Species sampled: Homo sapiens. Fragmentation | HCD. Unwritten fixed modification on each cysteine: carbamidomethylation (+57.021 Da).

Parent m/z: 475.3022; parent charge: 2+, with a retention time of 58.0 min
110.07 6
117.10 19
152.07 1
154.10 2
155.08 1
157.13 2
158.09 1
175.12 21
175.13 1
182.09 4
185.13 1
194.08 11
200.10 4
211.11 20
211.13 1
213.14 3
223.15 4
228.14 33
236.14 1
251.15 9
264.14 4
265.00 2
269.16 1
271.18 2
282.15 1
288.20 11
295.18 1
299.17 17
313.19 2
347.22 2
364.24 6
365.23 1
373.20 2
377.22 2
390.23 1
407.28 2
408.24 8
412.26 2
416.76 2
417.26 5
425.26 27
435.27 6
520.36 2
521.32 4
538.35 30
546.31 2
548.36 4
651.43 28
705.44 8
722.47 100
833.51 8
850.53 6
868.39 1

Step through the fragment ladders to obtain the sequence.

Precursor at m/z 475.3022 and 2+, hence neutral mass 948.590 Da.

From a start of water plus a proton (19.018), the y ions read from the C-terminal end:
y1 175.12: +156.10 = R
y2 288.20: +113.08 = L/I
y3 425.26: +137.06 = H
y4 538.35: +113.09 = L/I
y5 651.43: +113.08 = L/I
y6 722.47: +71.04 = A
y7 850.53: +128.06 = Q
Step from the last y ion to MH+: 99.07 = V

b series, reading in from the N-terminus, initial value a proton (1.007):
b2 228.14: +227.13 = possibly A + R, or L/I + N, or Q + V (order not shown)
b3 299.17: +71.03 = A
b4 412.26: +113.09 = L/I

Peptide: VQALLHLR | calculated mass: 948.587 Da. The steps do not tell L from I, so the letters chosen there are not shown by the ladders.

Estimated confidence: 0.99
Peaks accounted for: H immonium = 110.07, AL-CO internal = 157.13, y(1)-NH3 = 158.09, y(1) = 175.12, AL internal = 185.13, QA internal = 200.10, b(2)-NH3 = 211.11, LH-CO internal = 223.15, b(2) = 228.14, LH internal = 251.15, a(3) = 271.18, b(3)-NH3 = 282.15, y(2) = 288.20, b(3) = 299.17, LLH internal = 364.24, y(3)-NH3 = 408.24, b(4) = 412.26, y(7)-NH3²⁺ = 417.26, y(3) = 425.26, ALLH internal = 435.27, y(4)-NH3 = 521.32, y(4) = 538.35, y(5) = 651.43, y(6)-NH3 = 705.44, y(6) = 722.47, y(7) = 850.53